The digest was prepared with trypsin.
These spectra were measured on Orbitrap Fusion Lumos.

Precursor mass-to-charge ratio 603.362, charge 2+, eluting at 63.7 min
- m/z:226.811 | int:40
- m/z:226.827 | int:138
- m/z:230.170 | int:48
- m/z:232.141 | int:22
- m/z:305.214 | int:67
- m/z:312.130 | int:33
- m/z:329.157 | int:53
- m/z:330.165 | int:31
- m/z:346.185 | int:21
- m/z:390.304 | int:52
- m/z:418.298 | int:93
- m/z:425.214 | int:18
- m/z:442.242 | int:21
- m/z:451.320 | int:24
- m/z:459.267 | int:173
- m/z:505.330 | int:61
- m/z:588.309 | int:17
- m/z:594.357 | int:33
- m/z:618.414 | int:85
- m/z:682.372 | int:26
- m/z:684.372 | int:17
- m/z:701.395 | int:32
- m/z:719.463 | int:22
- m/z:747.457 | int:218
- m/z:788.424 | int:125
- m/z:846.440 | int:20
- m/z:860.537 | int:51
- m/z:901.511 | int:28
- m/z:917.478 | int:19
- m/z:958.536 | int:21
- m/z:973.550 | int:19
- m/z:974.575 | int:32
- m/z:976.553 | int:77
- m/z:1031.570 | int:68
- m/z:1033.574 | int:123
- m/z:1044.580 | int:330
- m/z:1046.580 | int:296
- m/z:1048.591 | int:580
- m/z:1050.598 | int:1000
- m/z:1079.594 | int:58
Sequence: [TMTpro]-LSLELNGR
Conf.: 99%
Competing matches: nothing close
Mods: a TMTpro tag on the N-terminus
Monoisotopic mass: 1204.7100 Da
Matched intensity: 29%
Backbone bonds with an ion: 6 of 7
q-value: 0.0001
Precursor neutral mass: 1204.709 Da
Order taken from the database: G7-R8
Assignments: [(232.14, "y2"), (305.21, "intact tag"), (329.16, "y3-NH3"), (330.17, "internal SLE"), (346.19, "y3"), (390.30, "a1"), (418.30, "b1"), (442.24, "y4-NH3"), (459.27, "y4"), (505.33, "b2"), (588.31, "y5"), (594.36, "prec-H2O++"), (618.41, "b3"), (684.37, "y6-NH3"), (701.40, "y6"), (719.46, "a4"), (747.46, "b4"), (788.42, "y7"), (860.54, "b5"), (974.58, "b6")]